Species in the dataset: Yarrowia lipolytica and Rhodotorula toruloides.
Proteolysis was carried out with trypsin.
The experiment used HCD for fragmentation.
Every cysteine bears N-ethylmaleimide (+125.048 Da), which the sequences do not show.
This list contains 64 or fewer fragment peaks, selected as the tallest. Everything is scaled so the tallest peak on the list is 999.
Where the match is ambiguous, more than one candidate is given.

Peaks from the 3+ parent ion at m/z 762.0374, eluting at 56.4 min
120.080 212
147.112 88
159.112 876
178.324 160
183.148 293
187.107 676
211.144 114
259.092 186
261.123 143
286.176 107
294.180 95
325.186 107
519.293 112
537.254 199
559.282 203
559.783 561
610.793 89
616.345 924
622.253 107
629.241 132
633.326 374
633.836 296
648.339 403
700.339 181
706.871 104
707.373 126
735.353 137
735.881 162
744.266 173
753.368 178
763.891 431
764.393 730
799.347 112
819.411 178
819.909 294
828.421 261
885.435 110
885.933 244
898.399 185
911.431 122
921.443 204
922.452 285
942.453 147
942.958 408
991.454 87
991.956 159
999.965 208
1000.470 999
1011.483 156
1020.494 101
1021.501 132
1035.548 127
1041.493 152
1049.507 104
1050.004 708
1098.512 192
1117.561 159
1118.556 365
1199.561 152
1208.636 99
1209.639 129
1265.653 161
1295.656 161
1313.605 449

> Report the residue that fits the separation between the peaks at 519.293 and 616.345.
The spacing comes out at 97.052. That corresponds to proline (P), residue mass 97.053.

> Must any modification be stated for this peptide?
No, none to report.

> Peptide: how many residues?
The peptide is 22 residues long.

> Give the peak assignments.
147.112: y1, 294.180: y2, 519.293: y4, 616.345: y5, 1208.636: y11, 1265.653: y12, 633.326: y12^2+, 706.871: y13^2+, 763.891: y15^2+, 885.435: y17^2+, 942.453: y18^2+, 999.965: y19^2+, 1049.507: y20^2+, 187.107: b2, 286.176: b3, 819.411: y16-NH3^2+, 991.454: y19-NH3^2+, 159.112: a2, 120.080: F immonium, 707.373: y13^2+ isotope, 764.393: y15^2+ isotope, 819.909: y16-NH3^2+ isotope, 991.956: y19-NH3^2+ isotope, 1209.639: y11 isotope

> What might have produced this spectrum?
1. SVVDNDQGGFGPSASHLPPQFK (confident, 99%)

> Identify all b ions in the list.
b2 and b3.